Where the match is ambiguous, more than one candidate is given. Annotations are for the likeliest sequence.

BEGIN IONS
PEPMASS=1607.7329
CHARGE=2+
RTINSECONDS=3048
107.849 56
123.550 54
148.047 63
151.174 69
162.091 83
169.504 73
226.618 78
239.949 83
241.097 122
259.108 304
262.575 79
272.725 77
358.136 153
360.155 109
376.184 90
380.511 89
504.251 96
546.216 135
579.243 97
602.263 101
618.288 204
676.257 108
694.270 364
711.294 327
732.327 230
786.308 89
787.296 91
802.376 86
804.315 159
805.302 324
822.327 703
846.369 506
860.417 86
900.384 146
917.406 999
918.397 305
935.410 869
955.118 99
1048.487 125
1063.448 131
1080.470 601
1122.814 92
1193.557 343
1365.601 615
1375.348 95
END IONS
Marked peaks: 376.184 y3, 618.288 y5, 732.327 y6, 846.369 y7, 917.406 y8, 1080.470 y9, 1193.557 y10, 1365.601 y12, 579.243 b5, 694.270 b6, 822.327 b7, 935.410 b8, 1048.487 b9, 900.384 y8-NH3, 1063.448 y9-NH3, 259.108 b2-H2O, 360.155 b3-H2O, 676.257 b6-H2O, 804.315 b7-H2O, 805.302 b7-NH3, 162.091 a1, 358.136 int NDQ, 602.263 int PASQM(ox)A
Candidate peptides: {"(ac)-FSTSNDQIISPASQM(ox)ALGDIYANNNQNDK": "85%"}
Molecular formula: C134H208N38O52S
Mass error: -0.2 ppm
Matched intensity: 76%
Cleavages seen: 13 of 28
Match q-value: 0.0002
Measured neutral mass: 3213.451 Da
Order taken from the database: F1-N5, S10-L17, G18-D19, N25-Q26, N27-K29

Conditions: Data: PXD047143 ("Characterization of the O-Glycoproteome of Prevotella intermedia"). Taxonomy: Prevotella intermedia ATCC 25611 = DSM 20706. Conditions of this sample: strain: ATCC 25611. Protease: trypsin. Measured on Orbitrap Fusion Lumos.